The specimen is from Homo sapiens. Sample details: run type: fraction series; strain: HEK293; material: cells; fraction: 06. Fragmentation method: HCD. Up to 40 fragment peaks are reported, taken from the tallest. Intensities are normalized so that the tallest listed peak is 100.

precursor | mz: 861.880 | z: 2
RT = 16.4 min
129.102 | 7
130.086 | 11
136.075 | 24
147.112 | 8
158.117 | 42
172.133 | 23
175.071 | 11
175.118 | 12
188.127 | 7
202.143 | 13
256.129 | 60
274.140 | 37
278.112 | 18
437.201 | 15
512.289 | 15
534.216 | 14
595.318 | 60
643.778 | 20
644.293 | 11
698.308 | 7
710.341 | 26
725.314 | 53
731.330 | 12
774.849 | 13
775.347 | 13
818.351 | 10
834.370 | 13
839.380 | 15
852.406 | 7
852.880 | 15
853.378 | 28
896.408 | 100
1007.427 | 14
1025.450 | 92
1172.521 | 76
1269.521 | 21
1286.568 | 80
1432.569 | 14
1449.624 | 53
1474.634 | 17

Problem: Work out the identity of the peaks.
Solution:
* 129.102 = y1-H2O
* 130.086 = y1-NH3
* 136.075 = Imm-Y
* 147.112 = y1
* 175.071 = b2
* 256.129 = b3-H2O
* 274.140 = b3
* 278.112 = int YN
* 437.201 = b4
* 534.216 = b5-NH3
* 595.318 = y4
* 643.778 = y10^2+
* 698.308 = b6
* 710.341 = y5
* 725.314 = y11^2+
* 774.849 = y12^2+
* 775.347 = y12^2+ 13C
* 839.380 = y6
* 852.880 = precursor-H2O^2+
* 853.378 = precursor-H2O^2+ 13C
* 896.408 = y7
* 1025.450 = y8
* 1172.521 = y9
* 1269.521 = y10-NH3
* 1286.568 = y10
* 1449.624 = y11

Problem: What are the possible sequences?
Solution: SSVYNFEGEDYREK - 99%

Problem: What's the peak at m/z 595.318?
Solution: At m/z 595.318 the ion is y4, which denotes the last 4 residues (YREK), charge 1+.

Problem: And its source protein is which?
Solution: SWI/SNF-related matrix-associated actin-dependent regulator of chromatin subfamily A member 5 (SMARCA5, O60264), residues 709 to 722.

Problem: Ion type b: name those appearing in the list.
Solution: b2, b3, b4 and b6.

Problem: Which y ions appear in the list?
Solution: y1, y4, y5, y6, y7, y8, y9, y10, y11 and y12.